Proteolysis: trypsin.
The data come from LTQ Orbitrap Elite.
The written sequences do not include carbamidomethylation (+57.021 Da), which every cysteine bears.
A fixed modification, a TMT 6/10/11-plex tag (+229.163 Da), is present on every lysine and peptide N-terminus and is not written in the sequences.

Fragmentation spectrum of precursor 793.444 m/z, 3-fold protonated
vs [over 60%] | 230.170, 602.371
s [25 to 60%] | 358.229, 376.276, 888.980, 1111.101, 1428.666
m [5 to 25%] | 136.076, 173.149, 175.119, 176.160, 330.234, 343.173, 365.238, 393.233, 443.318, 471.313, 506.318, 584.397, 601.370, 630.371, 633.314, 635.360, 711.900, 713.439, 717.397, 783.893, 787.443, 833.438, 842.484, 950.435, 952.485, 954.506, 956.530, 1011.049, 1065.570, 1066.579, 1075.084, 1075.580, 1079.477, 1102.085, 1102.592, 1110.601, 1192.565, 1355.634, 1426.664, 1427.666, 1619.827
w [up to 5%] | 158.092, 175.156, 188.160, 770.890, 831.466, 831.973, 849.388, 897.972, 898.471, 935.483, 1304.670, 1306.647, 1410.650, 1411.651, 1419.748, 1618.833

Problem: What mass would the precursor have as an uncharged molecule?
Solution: (m/z − 1.00728) × 3 = 2377.310 Da.

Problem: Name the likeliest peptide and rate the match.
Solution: QILEENYGQKDPEK (0.99)

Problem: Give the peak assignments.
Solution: 376.28 (y1) | 602.37 (y3) | 717.40 (y4) | 630.37 (y7^2) | 711.90 (y8^2) | 833.44 (y10^2) | 897.97 (y11^2) | 954.51 (y12^2) | 1011.05 (y13^2) | 358.23 (b1) | 471.31 (b2) | 584.40 (b3) | 713.44 (b4) | 842.48 (b5) | 956.53 (b6) | 1304.67 (b9) | 831.47 (b10^2) | 888.98 (b11^2) | 330.23 (a1) | 443.32 (a2) | 787.44 (prec-H2O^3) | 136.08 (immonium Y) | 230.17 (intact tag) | 831.97 (b10^2+i) | 898.47 (y11^2+i)

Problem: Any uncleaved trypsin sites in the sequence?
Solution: Total missed: 1 (after K10).

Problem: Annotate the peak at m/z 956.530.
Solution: Ion b6 is the peak at m/z 956.530: the first 6 residues (QILEEN), charge 1+.